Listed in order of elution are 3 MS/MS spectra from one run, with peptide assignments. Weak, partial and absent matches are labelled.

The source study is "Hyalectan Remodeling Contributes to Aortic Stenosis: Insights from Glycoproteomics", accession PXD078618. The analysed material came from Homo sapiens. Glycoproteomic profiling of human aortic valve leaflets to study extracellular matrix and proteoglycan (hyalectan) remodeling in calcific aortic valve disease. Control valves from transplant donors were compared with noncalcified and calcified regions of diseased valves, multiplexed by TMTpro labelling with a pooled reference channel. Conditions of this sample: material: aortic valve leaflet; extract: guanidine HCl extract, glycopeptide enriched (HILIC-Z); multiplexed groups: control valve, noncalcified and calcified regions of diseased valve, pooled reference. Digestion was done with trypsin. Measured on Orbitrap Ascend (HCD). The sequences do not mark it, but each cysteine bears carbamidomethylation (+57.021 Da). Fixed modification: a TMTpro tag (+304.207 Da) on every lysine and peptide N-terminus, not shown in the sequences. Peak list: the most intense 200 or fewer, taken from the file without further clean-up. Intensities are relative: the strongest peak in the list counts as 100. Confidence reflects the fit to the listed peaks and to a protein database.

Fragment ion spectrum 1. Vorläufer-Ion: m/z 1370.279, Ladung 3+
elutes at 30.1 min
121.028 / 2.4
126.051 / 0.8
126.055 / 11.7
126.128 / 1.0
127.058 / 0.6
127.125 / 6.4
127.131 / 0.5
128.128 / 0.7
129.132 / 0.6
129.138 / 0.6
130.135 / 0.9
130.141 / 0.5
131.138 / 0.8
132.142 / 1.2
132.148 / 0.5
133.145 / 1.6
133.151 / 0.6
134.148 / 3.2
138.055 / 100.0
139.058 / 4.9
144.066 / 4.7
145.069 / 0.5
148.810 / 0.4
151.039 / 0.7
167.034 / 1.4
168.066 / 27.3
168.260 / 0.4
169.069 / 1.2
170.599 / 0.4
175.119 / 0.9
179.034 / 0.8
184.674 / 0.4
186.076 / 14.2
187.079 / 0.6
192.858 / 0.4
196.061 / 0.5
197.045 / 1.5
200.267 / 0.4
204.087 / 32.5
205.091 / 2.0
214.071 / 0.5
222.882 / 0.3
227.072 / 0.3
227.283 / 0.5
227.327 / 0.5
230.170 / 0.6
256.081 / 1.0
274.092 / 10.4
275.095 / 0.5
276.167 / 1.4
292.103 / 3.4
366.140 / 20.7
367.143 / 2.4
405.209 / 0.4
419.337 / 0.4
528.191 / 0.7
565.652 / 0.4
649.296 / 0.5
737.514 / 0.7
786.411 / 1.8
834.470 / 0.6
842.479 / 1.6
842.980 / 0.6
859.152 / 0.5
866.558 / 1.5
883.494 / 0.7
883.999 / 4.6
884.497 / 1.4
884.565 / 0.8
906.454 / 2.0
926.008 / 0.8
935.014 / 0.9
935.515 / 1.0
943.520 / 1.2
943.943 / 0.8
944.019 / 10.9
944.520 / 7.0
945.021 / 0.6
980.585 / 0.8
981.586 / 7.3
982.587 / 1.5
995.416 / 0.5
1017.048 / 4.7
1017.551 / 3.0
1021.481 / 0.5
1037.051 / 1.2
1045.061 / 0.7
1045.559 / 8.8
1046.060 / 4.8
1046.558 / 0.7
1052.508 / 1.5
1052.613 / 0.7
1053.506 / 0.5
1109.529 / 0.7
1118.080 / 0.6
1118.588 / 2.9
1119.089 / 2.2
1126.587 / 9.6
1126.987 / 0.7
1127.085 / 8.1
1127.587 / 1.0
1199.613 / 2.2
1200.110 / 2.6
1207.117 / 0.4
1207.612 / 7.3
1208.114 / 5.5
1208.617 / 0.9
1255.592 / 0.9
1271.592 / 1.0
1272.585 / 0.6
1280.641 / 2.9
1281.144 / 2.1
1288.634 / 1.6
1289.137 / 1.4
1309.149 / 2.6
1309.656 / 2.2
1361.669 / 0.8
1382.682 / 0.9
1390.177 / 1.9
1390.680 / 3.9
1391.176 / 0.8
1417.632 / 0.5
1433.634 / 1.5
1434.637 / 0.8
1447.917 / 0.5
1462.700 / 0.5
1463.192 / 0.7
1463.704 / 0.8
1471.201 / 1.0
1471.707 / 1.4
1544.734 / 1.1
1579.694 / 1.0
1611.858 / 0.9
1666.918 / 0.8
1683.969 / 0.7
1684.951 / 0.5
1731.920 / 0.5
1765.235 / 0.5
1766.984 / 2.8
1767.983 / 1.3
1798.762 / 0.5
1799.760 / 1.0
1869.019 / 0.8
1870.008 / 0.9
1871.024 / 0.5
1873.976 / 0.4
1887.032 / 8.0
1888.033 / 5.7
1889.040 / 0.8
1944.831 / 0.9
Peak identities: reporter ion 126.13 | reporter ion 127.13 | reporter ion 127.13 | reporter ion 128.13 | reporter ion 129.13 | reporter ion 129.14 | reporter ion 130.14 | reporter ion 130.14 | reporter ion 131.14 | reporter ion 132.14 | reporter ion 132.15 | reporter ion 133.15 | reporter ion 133.15 | reporter ion 134.15 | ox HexNAc fragment 138.06 | ox HexNAc fragment iso1 139.06 | ox HexNAc fragment 144.07 | ox HexNAc fragment iso1 145.07 | ox HexNAc-2H2O 168.07 | ox HexNAc-2H2O iso1 169.07 | ox HexNAc-H2O 186.08 | ox HexNAc-H2O iso1 187.08 | ox HexNAc 204.09 | ox HexNAc iso1 205.09 | ox NeuAc-H2O 274.09 | ox NeuAc-H2O iso1 275.10 | y2 276.17 | ox NeuAc 292.10 | ox HexHexNAc 366.14 | ox HexHexNAc iso1 367.14 | Y0^2 842.48 | Y0^2 iso1 842.98 | b2 866.56 | Y1^2 944.02 | Y1^2 iso1 944.52 | Y1^2 iso2 945.02 | b3 981.59 | b3 iso1 982.59 | Y1+Fuc^2 1017.05 | Y1+Fuc^2 iso1 1017.55 | Y2^2 1045.56 | Y2^2 iso1 1046.06 | Y2^2 iso2 1046.56 | Y2+Fuc^2 1118.59 | Y2+Fuc^2 iso1 1119.09 | Y3^2 1126.59 | Y3^2 iso1 1127.09 | Y3^2 iso2 1127.59 | Y4^2 1207.61 | Y4^2 iso1 1208.11 | Y4^2 iso2 1208.62 | Y5^2 1288.63 | Y5^2 iso1 1289.14 | Y1 1887.03 | Y1 iso1 1888.03 | Y1 iso2 1889.04
Suggested sequence: KEDALN[+2424.8671]ETR
Confidence: 0.90
Modified residues: an N-glycan of composition HexNAc5Hex6Fuc1NeuAc1 on N6; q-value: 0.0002; Organism: Homo sapiens

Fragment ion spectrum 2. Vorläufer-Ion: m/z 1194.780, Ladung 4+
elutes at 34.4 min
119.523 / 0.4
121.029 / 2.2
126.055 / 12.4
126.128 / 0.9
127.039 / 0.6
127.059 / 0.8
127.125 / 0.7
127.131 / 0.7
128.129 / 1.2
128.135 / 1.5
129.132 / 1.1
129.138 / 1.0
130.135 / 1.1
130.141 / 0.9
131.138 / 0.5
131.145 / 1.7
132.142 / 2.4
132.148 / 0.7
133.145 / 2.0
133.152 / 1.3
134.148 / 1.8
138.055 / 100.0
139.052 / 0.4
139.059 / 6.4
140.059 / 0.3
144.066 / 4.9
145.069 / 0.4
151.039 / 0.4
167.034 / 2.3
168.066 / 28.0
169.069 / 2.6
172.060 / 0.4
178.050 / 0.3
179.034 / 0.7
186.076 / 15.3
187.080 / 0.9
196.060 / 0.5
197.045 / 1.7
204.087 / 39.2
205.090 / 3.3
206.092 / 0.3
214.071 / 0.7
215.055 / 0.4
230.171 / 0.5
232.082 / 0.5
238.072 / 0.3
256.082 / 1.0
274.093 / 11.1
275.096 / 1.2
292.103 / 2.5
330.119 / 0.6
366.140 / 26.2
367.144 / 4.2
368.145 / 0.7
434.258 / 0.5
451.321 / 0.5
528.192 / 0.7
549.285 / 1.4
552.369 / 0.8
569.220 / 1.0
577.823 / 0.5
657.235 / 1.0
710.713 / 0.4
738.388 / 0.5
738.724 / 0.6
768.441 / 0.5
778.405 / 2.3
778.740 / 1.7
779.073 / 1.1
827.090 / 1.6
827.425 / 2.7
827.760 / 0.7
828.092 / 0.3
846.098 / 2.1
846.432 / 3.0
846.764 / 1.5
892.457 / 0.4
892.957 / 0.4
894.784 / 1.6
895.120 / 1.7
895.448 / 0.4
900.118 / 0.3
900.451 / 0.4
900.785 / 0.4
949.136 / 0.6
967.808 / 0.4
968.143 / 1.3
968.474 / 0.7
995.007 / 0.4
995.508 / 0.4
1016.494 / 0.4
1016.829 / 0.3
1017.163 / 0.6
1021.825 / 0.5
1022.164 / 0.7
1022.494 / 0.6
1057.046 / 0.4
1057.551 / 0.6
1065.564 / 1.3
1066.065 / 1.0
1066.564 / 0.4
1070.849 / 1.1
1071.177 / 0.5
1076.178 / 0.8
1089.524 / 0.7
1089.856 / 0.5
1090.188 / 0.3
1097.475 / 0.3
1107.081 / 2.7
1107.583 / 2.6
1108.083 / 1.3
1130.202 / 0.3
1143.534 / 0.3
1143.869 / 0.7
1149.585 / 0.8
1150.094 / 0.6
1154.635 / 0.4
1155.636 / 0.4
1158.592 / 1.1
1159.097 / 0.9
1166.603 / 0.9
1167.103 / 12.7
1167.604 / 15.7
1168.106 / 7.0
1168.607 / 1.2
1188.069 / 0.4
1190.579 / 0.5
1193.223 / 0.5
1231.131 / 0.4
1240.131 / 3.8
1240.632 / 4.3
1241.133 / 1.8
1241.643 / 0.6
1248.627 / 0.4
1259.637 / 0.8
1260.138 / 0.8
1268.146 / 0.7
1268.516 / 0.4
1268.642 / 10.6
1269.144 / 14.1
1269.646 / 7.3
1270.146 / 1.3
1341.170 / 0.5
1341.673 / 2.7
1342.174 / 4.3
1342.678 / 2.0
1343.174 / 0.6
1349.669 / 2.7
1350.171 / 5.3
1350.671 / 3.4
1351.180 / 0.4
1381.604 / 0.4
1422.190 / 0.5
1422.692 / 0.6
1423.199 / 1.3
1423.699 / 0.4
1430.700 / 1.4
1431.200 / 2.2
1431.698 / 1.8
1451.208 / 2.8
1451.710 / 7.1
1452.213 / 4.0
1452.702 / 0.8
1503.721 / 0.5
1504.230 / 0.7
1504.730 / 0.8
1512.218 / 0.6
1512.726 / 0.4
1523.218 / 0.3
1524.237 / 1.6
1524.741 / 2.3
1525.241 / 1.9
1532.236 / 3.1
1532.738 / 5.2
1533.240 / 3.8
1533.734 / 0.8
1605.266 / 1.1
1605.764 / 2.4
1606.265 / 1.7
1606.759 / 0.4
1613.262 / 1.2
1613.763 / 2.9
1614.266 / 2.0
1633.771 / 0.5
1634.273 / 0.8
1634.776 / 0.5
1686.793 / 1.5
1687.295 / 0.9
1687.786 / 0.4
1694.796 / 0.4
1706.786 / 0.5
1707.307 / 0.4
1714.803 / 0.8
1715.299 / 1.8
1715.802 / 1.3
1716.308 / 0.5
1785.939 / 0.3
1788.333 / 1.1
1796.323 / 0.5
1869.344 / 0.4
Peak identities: -
Suggested sequence: unassigned

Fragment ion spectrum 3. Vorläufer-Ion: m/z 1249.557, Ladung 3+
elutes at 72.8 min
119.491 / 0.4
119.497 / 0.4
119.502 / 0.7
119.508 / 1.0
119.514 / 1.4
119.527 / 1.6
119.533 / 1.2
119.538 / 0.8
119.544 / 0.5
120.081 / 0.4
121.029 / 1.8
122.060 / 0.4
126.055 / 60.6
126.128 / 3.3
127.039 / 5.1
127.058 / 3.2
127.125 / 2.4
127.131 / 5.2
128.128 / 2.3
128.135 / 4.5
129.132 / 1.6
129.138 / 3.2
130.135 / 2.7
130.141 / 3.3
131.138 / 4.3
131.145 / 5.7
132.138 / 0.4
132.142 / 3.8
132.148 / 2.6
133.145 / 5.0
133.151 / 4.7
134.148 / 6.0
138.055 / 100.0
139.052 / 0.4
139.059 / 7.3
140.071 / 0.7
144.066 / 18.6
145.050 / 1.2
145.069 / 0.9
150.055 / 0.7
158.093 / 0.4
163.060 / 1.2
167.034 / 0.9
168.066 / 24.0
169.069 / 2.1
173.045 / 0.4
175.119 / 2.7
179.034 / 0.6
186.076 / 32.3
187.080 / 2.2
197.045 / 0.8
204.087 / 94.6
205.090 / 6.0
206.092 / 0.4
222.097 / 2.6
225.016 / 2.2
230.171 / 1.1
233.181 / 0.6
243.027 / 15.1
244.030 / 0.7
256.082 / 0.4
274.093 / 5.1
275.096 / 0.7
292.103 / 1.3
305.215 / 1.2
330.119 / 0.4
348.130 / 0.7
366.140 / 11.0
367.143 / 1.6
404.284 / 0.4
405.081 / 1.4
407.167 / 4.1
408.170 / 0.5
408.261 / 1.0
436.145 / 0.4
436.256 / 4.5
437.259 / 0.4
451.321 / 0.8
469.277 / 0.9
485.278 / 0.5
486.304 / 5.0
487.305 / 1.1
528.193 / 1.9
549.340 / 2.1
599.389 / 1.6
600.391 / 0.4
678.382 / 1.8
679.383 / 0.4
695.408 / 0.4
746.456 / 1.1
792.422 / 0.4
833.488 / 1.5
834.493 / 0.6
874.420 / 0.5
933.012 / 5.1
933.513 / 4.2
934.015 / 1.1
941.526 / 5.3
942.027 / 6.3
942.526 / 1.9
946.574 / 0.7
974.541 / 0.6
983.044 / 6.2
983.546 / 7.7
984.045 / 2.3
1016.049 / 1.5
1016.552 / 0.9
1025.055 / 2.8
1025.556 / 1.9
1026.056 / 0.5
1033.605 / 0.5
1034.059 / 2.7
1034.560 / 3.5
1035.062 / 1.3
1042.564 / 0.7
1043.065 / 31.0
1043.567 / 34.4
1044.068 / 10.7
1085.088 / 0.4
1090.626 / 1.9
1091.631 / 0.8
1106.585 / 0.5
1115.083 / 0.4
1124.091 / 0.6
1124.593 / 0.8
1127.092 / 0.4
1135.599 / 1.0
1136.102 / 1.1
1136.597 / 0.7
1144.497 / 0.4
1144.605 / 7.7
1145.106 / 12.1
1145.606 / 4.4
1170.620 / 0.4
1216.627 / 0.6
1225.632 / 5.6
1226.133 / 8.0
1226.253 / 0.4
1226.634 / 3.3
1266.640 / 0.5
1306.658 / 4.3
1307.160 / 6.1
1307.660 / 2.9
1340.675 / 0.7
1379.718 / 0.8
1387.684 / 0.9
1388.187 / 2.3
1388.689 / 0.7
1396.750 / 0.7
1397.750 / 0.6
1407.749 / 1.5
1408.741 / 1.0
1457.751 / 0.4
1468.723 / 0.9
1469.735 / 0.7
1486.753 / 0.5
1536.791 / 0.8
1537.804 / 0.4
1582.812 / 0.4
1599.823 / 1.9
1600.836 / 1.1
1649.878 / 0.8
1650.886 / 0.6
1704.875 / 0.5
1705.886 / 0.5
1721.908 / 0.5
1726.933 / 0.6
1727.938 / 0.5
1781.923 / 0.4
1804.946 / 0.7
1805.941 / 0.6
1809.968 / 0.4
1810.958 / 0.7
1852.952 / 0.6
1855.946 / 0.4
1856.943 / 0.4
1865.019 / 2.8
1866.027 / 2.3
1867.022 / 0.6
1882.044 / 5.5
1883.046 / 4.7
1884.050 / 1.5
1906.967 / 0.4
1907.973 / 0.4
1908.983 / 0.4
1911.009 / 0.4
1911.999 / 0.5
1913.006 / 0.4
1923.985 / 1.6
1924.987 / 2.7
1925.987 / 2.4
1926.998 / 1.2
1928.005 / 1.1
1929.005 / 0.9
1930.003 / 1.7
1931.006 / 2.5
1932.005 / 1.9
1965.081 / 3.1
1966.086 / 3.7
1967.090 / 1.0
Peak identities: reporter ion 126.13 | reporter ion 127.13 | reporter ion 127.13 | reporter ion 128.13 | reporter ion 128.14 | reporter ion 129.13 | reporter ion 129.14 | reporter ion 130.14 | reporter ion 130.14 | reporter ion 131.14 | reporter ion 131.15 | reporter ion 132.14 | reporter ion 132.14 | reporter ion 132.15 | reporter ion 133.15 | reporter ion 133.15 | reporter ion 134.15 | ox HexNAc fragment 138.06 | ox HexNAc fragment iso1 139.06 | ox HexNAc fragment 144.07 | ox HexNAc fragment iso1 145.07 | ox HexNAc-2H2O 168.07 | ox HexNAc-2H2O iso1 169.07 | y1 175.12 | ox HexNAc-H2O 186.08 | ox HexNAc-H2O iso1 187.08 | ox HexNAc 204.09 | ox HexNAc iso1 205.09 | ox HexNAc iso2 206.09 | whole tag 305.22 | ox HexHexNAc 366.14 | ox HexHexNAc iso1 367.14 | b1 436.26 | b1 iso1 437.26 | y4 486.30 | y4 iso1 487.31 | ox Hex2HexNAc 528.19 | b2 549.34 | y5 599.39 | y5 iso1 600.39 | b3 678.38 | b3 iso1 679.38 | y6 746.46 | y7 833.49 | y7 iso1 834.49 | Y0^2 941.53 | Y0^2 iso1 942.03 | Y0^2 iso2 942.53 | Y1^2 1043.07 | Y1^2 iso1 1043.57 | Y1^2 iso2 1044.07 | y10 1090.63 | y10 iso1 1091.63 | Y2^2 1144.61 | Y2^2 iso1 1145.11 | Y2^2 iso2 1145.61 | Y3^2 1225.63 | Y3^2 iso1 1226.13 | Y3^2 iso2 1226.63 | Y4^2 1306.66 | Y4^2 iso1 1307.16 | Y4^2 iso2 1307.66 | Y0 1882.04 | Y0 iso1 1883.05 | Y0 iso2 1884.05
Suggested sequence: MIENGSLSFLPTLR, glycosylated (about 1865 Da of glycan, composition uncertain)
Confidence: 0.90